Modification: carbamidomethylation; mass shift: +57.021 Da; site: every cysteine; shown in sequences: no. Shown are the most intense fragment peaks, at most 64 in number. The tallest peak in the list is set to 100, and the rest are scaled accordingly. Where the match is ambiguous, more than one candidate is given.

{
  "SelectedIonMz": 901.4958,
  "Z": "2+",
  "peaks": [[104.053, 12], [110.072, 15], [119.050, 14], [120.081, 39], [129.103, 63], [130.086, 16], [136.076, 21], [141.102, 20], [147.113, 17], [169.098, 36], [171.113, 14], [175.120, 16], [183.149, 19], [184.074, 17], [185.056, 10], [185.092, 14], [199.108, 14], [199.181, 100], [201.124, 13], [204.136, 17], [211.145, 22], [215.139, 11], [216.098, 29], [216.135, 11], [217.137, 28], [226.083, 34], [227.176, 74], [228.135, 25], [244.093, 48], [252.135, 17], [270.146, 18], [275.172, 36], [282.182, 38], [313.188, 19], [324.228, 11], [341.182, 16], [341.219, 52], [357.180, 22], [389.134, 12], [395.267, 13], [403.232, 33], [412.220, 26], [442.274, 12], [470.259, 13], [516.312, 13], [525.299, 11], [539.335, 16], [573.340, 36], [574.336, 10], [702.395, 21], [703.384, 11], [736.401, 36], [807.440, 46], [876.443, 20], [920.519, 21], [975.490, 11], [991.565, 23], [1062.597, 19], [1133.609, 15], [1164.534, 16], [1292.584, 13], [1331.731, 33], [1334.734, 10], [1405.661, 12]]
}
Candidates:
1. ILMVGEALVGTDSVAQAK [about even]
Precursor neutral mass: 1800.977 Da
Fragment ions: 147.113 [y1], 516.312 [y5], 876.443 [y9], 227.176 [b2], 129.103 [y1-H2O], 130.086 [y1-NH3], 201.124 [y2-NH3], 199.181 [a2], 104.053 [imm(M)]

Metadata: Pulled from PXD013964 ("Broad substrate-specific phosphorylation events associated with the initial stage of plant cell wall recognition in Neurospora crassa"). The sample was obtained from Neurospora crassa. Sample conditions: strain: FGSC 2489; genotype: wild type; medium: Vogel's salts, pre-grown on 2% sucrose; treatment: D-xylose; dose: 2 mM; time: 2 minute. The enzyme used for digestion was trypsin. Spectrometer: Q Exactive.